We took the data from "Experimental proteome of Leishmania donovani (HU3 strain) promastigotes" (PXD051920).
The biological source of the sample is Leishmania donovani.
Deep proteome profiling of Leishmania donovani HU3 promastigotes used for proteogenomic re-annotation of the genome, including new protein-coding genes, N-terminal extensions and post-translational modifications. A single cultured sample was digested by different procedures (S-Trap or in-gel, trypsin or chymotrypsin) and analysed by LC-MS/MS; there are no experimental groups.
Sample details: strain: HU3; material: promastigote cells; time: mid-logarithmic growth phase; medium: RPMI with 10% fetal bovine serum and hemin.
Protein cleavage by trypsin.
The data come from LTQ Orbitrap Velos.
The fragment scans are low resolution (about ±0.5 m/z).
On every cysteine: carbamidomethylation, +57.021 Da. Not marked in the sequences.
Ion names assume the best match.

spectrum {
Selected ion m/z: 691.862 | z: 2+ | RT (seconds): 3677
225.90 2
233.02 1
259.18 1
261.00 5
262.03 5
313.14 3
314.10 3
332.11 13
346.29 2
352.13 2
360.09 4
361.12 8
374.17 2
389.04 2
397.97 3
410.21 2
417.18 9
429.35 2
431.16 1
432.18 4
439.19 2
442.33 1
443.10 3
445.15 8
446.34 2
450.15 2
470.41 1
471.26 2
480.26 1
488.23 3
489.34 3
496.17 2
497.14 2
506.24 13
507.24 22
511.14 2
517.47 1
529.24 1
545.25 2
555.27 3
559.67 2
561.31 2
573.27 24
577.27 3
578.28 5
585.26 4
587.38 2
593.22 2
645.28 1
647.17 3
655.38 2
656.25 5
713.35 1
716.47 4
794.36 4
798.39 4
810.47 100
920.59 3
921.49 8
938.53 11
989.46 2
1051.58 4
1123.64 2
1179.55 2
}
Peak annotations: 488.23 (y6); 585.26 (y7 +P); 810.47 (y9 +PQ); 938.53 (y10 +Q); 1051.58 (y11 +L); 261.00 (b2 +ME); 332.11 (b3 +A); 445.15 (b4 +L); 573.27 (b5 +Q); 798.39 (b7 +PQ); 1179.55 (b12); 471.26 (y6-NH3); 920.59 (y10-H2O); 921.49 (y10-NH3); 314.10 (b3-H2O); 555.27 (b5-H2O); 545.25 (a5); 417.18 (y5 or a4); 446.34 (b4 13C)
Top hit: MEALQPQPAAAAGK
Assignment confidence: confident
Mods: none | Theoretical neutral mass: 1381.7024 Da | Explained intensity: 60% | Backbone bonds with an ion: 7 of 13 | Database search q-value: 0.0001 | Protein: H1 histone-like protein (CGC20_9730, A0A3Q8IH60) | Location: 61-74 | Species: Leishmania donovani | Observed mass: 1381.709 Da | Order not fixed by the main ion series: M1-E2, P6-Q7, G13-K14